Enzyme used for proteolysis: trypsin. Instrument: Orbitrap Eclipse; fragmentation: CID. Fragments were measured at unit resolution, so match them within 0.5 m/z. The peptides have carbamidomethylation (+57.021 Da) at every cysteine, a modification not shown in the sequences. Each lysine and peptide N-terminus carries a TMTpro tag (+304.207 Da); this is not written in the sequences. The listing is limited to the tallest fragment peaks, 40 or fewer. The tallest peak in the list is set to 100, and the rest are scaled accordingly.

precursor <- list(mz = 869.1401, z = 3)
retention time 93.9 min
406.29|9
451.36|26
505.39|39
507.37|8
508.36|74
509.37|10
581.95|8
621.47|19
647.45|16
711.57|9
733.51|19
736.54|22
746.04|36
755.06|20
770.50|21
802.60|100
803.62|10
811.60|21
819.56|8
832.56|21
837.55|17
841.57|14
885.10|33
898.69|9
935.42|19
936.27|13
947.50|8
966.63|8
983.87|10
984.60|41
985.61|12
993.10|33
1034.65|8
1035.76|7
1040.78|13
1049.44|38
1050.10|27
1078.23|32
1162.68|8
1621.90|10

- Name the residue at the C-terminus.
  K, that is, lysine.

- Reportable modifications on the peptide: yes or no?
  No modification to report.

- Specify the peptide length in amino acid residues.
  Number of residues: 18.

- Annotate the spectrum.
  451.36 → y1 +K
508.36 → y2 +G
621.47 → y3 +I
736.54 → y4 +D
837.55 → y5 +T
984.60 → y6 +F
733.51 → b4
832.56 → b5 +V
947.50 → b6 +D
1034.65 → b7 +S
1162.68 → b8 +Q
581.95 → b8(2+)
647.45 → b9(2+) +M
711.57 → b10(2+) +Q
755.06 → b11(2+) +S
1621.90 → b12 +I
811.60 → b12(2+)
885.10 → b13(2+) +F
935.42 → b14(2+) +T
993.10 → b15(2+) +D
1049.44 → b16(2+) +I
1078.23 → b17(2+) +G
819.56 → y5-H2O
966.63 → y6-H2O
746.04 → b11-H2O(2+)
802.60 → b12-H2O(2+)
1040.78 → b16-H2O(2+)
509.37 → y2 isotope
985.61 → y6 isotope

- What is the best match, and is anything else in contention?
  #1 SELVVDSQMQSIFTDIGK 0.99